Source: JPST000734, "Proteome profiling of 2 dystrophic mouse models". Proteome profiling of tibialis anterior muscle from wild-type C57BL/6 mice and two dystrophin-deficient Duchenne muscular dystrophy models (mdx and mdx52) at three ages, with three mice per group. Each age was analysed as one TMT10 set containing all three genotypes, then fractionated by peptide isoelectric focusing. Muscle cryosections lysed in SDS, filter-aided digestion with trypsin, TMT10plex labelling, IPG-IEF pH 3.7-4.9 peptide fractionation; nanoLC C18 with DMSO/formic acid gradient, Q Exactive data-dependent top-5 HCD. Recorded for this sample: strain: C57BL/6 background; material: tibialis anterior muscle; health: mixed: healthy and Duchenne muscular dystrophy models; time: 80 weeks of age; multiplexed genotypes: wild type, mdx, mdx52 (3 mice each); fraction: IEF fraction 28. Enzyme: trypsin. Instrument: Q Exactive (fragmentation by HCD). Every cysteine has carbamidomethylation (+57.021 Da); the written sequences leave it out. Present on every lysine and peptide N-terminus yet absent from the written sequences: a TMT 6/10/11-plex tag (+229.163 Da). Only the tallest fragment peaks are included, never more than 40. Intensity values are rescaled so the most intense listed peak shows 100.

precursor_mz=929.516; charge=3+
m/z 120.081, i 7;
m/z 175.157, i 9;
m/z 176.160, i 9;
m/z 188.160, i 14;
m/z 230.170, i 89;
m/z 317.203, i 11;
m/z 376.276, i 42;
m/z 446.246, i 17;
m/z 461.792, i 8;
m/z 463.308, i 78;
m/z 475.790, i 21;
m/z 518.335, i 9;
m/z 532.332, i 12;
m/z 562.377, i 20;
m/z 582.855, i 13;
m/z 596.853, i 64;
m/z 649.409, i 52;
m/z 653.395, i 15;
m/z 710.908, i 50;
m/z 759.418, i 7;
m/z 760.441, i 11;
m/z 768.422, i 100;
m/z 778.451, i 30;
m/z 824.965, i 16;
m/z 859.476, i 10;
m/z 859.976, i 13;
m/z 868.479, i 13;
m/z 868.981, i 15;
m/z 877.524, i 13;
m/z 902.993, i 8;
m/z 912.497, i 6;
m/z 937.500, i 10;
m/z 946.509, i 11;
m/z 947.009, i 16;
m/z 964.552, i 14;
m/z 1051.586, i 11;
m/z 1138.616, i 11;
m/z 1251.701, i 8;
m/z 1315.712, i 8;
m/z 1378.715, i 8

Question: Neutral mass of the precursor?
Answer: First m/z − 1.00728, then × 3: 2785.526 Da.

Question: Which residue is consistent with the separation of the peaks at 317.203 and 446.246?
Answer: That is a gap of 129.043, so it matches glutamate (E) (residue mass 129.043).

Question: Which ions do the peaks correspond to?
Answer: 120.081 is immonium F; 230.170 is intact tag; 317.203 is b1; 376.276 is y1; 446.246 is b2; 463.308 is y2; 475.790 is b4^2; 532.332 is b5^2; 562.377 is y3; 596.853 is b6^2; 649.409 is y4; 653.395 is b7^2; 710.908 is b8^2; 759.418 is b9-18^2; 760.441 is y5-18; 768.422 is b9^2; 778.451 is y5; 824.965 is b10^2; 859.476 is b11-18^2; 859.976 is b11-18^2 isotope; 868.479 is b11^2; 868.981 is b11^2 isotope; 877.524 is y6; 902.993 is b12-18^2; 946.509 is b13-18^2; 947.009 is b13-18^2 isotope; 964.552 is y7; 1051.586 is y8; 1138.616 is y9; 1251.701 is y10

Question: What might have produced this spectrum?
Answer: SEFKLEIDDLSSSVESVSK, probability 99%